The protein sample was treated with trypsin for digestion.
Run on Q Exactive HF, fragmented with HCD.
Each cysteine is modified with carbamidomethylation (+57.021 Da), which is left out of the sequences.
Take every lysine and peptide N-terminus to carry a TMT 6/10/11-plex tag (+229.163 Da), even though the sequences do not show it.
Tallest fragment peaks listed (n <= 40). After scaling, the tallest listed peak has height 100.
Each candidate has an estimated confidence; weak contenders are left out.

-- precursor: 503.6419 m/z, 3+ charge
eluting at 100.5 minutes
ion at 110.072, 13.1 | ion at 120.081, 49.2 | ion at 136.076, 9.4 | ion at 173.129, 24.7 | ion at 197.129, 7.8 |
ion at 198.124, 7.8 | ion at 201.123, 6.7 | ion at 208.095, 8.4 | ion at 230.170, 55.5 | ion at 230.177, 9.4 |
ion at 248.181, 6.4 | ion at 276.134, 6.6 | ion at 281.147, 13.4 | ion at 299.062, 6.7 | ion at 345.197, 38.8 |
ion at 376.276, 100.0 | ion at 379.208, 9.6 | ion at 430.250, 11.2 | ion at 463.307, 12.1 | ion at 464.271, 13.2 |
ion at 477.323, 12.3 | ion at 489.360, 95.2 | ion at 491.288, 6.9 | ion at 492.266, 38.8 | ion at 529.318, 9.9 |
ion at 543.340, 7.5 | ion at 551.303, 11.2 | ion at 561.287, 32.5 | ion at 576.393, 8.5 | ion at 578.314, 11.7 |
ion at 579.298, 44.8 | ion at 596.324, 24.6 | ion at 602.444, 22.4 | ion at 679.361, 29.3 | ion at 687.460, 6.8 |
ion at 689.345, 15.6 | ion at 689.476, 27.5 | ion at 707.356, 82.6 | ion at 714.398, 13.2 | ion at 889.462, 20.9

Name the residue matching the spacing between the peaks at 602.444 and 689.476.
The gap amounts to 87.032; the matching residue is serine (S) at residue mass 87.032.

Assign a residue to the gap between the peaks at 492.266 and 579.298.
A residue mass of 87.032, that of serine (S), matches the observed gap of 87.032.

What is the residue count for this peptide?
Residue count: 9.

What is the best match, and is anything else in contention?
- DFSQISILK: 99%

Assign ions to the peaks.
120.081 imm. F; 173.129 internal IS-28; 201.123 internal IS; 230.170 whole tag; 345.197 b1; 376.276 y1; 464.271 a2; 489.360 y2; 492.266 b2; 551.303 a3; 561.287 b3-18; 579.298 b3; 602.444 y3; 679.361 a4; 689.345 b4-18; 689.476 y4; 707.356 b4; 889.462 b6-18

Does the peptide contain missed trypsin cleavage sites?
No, none.

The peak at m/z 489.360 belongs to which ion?
m/z 489.360 is assigned as y2, that is, the last 2 residues (LK), charge 1+.